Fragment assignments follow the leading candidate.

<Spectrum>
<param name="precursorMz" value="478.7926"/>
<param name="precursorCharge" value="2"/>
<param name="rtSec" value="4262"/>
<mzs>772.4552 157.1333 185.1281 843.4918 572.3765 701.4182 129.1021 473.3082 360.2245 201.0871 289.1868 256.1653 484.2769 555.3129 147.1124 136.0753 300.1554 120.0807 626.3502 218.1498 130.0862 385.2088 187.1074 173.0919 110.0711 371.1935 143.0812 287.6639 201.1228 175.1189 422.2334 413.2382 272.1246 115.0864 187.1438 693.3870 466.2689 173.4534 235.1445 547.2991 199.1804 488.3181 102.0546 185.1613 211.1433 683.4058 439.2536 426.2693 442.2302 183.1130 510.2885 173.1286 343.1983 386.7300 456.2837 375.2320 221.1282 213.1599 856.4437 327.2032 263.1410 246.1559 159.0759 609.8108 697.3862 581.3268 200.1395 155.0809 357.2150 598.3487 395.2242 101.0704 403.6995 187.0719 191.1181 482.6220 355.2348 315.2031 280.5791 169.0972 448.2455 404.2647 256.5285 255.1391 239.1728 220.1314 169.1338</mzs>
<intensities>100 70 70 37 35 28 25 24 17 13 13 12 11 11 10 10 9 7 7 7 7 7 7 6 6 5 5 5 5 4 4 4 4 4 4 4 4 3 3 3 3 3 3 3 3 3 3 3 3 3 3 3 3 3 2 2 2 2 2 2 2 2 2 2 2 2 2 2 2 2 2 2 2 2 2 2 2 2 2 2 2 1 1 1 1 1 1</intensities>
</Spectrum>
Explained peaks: y1 (147.1124), y2 (218.1498), y3 (289.1868), y4 (360.2245), y5 (473.3082), y6 (572.3765), y7 (701.4182), y8 (772.4552), y8++ (386.7300), y9 (843.4918), b2 (185.1281), b3 (256.1653), b4 (385.2088), b5 (484.2769), y1-H2O (129.1021), y1-NH3 (130.0862), y2-H2O (200.1395), y2-NH3 (201.1228), y4-NH3 (343.1983), y5-NH3 (456.2837), y7-H2O (683.4058), b5-H2O (466.2689), a2 (157.1333), a4 (357.2150), internal AA-CO (115.0864), internal AA (143.0812), internal AE-CO (173.0919), internal AE (201.0871), internal VL (213.1599), internal AAE (272.1246), internal AEV (300.1554), internal LAAA (327.2032), internal VLAA (355.2348), internal AAEV (371.1935), internal AEVL (413.2382), immonium E (102.0546)
Interpretation: LAAEVLAAAK
Chance of being right: 0.99
Mods: none
Chemical formula: C43H77N11O13
Calculated monoisotopic mass: 955.5702 Da
Precursor error: +0.4 ppm
Species: Enterocloster hominis
Residues the ladder does not order: none

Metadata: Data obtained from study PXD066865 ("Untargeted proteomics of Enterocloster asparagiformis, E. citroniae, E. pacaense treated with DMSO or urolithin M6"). Proteins were proteolysed with trypsin. Measurements were performed with Orbitrap Fusion as the instrument.